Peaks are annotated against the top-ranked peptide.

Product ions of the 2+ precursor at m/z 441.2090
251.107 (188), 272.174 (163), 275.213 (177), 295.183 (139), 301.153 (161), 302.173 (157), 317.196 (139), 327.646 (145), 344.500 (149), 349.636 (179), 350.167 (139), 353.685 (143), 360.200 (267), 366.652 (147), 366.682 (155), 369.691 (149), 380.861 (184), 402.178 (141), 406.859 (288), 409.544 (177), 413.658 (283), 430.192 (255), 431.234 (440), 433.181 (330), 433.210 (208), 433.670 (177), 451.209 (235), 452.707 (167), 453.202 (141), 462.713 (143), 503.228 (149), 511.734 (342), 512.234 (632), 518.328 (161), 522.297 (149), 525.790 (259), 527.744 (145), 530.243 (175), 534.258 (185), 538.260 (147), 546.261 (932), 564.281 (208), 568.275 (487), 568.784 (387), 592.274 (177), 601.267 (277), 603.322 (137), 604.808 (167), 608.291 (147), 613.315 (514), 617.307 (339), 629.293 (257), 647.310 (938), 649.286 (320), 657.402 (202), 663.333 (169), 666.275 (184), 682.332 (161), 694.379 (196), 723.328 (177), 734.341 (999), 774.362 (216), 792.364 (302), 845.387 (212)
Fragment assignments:
mz,ion
360.200,y3
431.234,y4
546.261,y5
629.293,y6-H2O
647.310,y6
734.341,y7
Proposed peptide: FSTDAANR (99%)
Modified residues: none
Formula: C36H56N12O14
Matched intensity: 24%
Bonds covered: 5 of 7
Observed mass: 880.403 Da
Residues the ladder does not order: A6-R8

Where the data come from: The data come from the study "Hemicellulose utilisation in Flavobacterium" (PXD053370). The biological material was derived from Flavobacterium sp. F52. Recorded for this sample: strain: DSM2064 (UW101); material: whole cells; medium: minimal A medium with xyloglucan. Enzyme: trypsin. Acquired on Orbitrap Fusion.